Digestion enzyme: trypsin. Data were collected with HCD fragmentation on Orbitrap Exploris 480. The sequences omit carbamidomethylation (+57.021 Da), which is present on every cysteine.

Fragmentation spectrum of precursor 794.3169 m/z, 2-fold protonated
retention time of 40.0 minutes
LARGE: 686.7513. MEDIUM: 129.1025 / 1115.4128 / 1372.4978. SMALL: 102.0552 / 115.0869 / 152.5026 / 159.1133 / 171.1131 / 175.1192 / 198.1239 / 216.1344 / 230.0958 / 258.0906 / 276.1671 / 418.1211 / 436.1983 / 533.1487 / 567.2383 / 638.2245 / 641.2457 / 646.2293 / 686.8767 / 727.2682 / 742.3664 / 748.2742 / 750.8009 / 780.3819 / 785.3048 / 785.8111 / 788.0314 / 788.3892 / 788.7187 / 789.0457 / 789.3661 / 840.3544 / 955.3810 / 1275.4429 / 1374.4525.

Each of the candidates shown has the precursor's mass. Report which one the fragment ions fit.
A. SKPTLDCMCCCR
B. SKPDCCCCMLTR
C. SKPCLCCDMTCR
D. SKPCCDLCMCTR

Option: D; peptide: SKPCCDLCMCTR. b and y ions matched to peaks: 7 for A, 10 for B, 10 for C and 15 for D.

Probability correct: 0.99
What each peak is: y1 at 175.1192, y2 at 276.1671, y3 at 436.1983, y4 at 567.2383, y5 at 727.2682, y6 at 840.3544, y7 at 955.3810, y8 at 1115.4128, y9 at 1275.4429, y9^2+ at 638.2245, y10 at 1372.4978, y10^2+ at 686.7513, y11^2+ at 750.8009, b2 at 216.1344, b6 at 748.2742, b2-18 at 198.1239, precursor-18^2+ at 785.3048, internal PC-28 at 230.0958, internal PC at 258.0906, internal PCC at 418.1211, internal PCCD at 533.1487, internal PCCDL at 646.2293, precursor-18^2+ isotope at 785.8111